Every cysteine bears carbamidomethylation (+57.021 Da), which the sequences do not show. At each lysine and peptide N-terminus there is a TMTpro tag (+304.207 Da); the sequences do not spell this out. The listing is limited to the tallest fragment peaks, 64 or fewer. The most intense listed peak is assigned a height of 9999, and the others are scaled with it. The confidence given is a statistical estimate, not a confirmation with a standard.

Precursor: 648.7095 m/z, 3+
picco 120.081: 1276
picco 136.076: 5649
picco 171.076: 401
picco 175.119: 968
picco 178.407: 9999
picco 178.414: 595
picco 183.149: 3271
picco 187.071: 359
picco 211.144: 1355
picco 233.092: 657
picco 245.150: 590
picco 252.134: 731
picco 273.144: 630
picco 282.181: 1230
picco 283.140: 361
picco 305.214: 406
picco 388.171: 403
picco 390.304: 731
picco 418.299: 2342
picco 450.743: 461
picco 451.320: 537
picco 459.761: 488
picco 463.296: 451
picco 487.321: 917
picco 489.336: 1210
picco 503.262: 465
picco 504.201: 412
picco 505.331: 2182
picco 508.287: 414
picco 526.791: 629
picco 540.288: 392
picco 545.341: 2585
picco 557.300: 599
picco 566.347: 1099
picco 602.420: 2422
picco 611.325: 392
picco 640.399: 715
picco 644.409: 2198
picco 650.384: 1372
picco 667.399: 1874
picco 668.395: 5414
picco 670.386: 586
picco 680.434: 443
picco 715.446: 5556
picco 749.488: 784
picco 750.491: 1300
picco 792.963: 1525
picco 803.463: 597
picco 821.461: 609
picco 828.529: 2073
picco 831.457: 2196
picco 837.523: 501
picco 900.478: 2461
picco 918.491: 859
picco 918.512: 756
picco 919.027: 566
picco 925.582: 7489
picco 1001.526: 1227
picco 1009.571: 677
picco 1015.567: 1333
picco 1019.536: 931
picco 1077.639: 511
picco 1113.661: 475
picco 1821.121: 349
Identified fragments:
- 175.12: y1 +R
- 545.34: y5
- 644.41: y6 +V
- 715.45: y7 +A
- 828.53: y8 +I
- 925.58: y9 +P
- 463.30: y9^2
- 1113.66: y11 +ST
- 418.30: b1 +I
- 505.33: b2 +S
- 668.40: b3 +Y
- 831.46: b4 +Y
- 918.49: b5 +S
- 1019.54: b6 +T
- 487.32: b2-H2O
- 650.38: b3-H2O
- 900.48: b5-H2O
- 1001.53: b6-H2O
- 390.30: a1
- 640.40: a3
- 803.46: a4
- 183.15: internal PI-CO
- 211.14: internal PI
- 282.18: internal PIA
- 136.08: immonium Y
- 305.21: whole tag
Possible identities:
  ISYYSTPIAVGTVIR (prob. 99%)
PTMs: only the fixed ones | Elemental formula: C84[13C]7H147N19[15N]2O25 | Precursor mass error: +0.7 ppm | Explained intensity: 60% | Backbone bonds with an ion: 11 of 14 | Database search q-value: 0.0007 | Protein match: Complement receptor type 2 (CR2, P20023) | Position in protein: 34-48 | Precursor neutral mass: 1943.107 Da | Residues whose order the peaks leave open: G11-I14

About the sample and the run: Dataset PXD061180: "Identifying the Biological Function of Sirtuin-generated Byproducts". The sample originates from Homo sapiens. Sample conditions: strain: HCT116; material: cell lysate; extract: soluble fraction after 48-58 °C heat gradient; multiplexed treatments: water control, O-acetyl-ADP-ribose, ADP-ribose, nicotinamide, NAD, AMP (1 mM each). Proteins were cut into peptides with trypsin. Which instrument and fragmentation? Orbitrap Fusion Lumos and HCD.